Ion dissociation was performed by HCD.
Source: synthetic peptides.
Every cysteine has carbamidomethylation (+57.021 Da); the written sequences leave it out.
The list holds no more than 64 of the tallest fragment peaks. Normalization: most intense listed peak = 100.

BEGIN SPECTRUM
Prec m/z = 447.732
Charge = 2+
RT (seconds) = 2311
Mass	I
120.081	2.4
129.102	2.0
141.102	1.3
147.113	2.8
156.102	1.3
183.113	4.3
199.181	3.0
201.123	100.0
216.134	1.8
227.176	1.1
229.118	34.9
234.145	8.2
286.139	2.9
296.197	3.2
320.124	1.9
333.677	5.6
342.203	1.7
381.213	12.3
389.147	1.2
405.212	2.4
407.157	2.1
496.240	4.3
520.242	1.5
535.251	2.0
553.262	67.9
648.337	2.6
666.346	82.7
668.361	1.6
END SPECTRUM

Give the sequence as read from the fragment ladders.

Taking the precursor at m/z 447.732 with its charge of 2+, we get a neutral mass of 893.449 Da.

Series: y; read from: C-terminus; start: water plus a proton (19.018):
y1 147.113: +128.095 = K
y2 234.145: +87.032 = S
y3 381.213: +147.068 = F
y4 496.240: +115.027 = D
y5 553.262: +57.022 = G
y6 666.346: +113.084 = L/I
Spacing between the final y ion and MH+: 228.11 = maybe D + L/I, or E + V, or M + P; order not shown

b ions read from the N-terminal end; the starting point is a proton (1.007):
b2 229.118: +228.111 = maybe D + L/I, or E + V, or M + P; order not shown
b3 342.203: +113.085 = L/I

Together the steps give [228.111 Da]LGDFSK, with each open stretch written as its mass. Read L as L or I.

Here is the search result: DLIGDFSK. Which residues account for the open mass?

228.111 Da is DL, whose residues add up to 228.111.
Its calculated mass is 893.449 Da, and the precursor gives 893.449.

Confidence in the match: 99%
Assignments:
120.081,Imm-F
129.102,y1-H2O+
147.113,y1+
199.181,internal LI-CO
201.123,a2+
216.134,y2-H2O+
227.176,internal LI
229.118,b2+
234.145,y2+
286.139,internal IGD
320.124,internal GDF
333.677,y6++
342.203,b3+
381.213,y3+
407.157,internal GDFS
496.240,y4+
535.251,y5-H2O+
553.262,y5+
648.337,y6-H2O+
666.346,y6+